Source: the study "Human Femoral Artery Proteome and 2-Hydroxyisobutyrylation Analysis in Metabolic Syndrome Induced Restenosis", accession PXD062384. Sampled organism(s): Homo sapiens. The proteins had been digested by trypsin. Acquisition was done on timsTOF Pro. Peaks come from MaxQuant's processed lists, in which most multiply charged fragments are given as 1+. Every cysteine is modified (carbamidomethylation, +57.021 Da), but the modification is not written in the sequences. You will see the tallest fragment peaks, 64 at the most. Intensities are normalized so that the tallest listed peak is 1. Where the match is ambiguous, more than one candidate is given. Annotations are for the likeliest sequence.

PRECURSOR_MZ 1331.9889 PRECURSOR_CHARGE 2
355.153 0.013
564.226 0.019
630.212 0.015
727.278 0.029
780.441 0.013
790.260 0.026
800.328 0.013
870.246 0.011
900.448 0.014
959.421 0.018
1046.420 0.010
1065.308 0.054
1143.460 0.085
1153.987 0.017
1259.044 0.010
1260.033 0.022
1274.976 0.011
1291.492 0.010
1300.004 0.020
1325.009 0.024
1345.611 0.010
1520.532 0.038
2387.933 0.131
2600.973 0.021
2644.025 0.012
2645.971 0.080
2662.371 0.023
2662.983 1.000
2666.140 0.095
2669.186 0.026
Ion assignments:
ion	m/z
y4	564.226
y5	727.278
y8	1046.420
y9	1143.460
y19	2387.933
b5	630.212
b6	790.260
b8	1065.308
b12	1520.532
precursor-CH4SO++	1300.004
precursor	2662.983
Candidate sequences: {"DCPQECDCPPNFPTAM[+15.9949]YCDNR": "90%"}
Calculated monoisotopic mass: 2661.9651 Da | Explained intensity: 76% | Bond coverage: 8 of 20 | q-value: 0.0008 | From protein: Fibromodulin (FMOD, Q06828) | Protein's organism: Homo sapiens | Observed mass: 2661.963 Da | Order not shown by the fragments: D1-C2, P3-E5, D7-C8, P9-F12, T14-M16, C18-R21